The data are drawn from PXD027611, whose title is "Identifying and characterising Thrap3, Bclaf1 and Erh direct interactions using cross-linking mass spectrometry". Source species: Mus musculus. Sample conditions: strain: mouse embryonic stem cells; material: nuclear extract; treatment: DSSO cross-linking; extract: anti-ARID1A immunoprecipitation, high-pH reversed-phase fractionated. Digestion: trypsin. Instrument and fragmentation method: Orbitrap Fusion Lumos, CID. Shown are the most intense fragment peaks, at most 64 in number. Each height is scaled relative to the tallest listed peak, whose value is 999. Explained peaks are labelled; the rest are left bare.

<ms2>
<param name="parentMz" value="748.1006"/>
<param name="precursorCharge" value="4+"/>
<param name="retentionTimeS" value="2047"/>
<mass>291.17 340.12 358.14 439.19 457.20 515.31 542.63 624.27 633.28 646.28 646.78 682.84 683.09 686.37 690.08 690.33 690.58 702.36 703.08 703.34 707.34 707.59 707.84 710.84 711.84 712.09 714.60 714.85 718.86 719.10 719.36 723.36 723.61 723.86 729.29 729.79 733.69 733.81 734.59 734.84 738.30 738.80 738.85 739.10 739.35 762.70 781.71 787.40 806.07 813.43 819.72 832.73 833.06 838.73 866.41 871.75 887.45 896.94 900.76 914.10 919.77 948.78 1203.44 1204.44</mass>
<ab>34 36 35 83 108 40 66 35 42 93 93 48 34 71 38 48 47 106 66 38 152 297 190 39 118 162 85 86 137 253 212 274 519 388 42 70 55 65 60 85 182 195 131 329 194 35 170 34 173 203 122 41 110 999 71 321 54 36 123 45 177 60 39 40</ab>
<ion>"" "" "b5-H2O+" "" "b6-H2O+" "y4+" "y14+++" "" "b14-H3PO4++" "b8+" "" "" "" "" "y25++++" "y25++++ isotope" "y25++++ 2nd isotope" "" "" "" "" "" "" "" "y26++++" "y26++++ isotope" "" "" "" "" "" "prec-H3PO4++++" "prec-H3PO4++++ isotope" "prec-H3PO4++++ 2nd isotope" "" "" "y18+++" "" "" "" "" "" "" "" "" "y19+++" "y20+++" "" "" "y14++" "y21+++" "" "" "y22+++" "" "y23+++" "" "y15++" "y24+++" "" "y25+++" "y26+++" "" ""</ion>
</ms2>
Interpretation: SGSGSVGNGSSRYS(ph)PSQNSPIHHIPSRR as its M+1 isotope (about even, 60%); else SGSGSVGNGSS(ph)RYSPSQNSPIHHIPSRR as its M+1 isotope (less likely, 5%); else SGSGSVGNGS(ph)SRYSPSQNSPIHHIPSRR as its M+1 isotope (less likely, 5%)
Observed mass: 2988.373 Da (M+1 peak)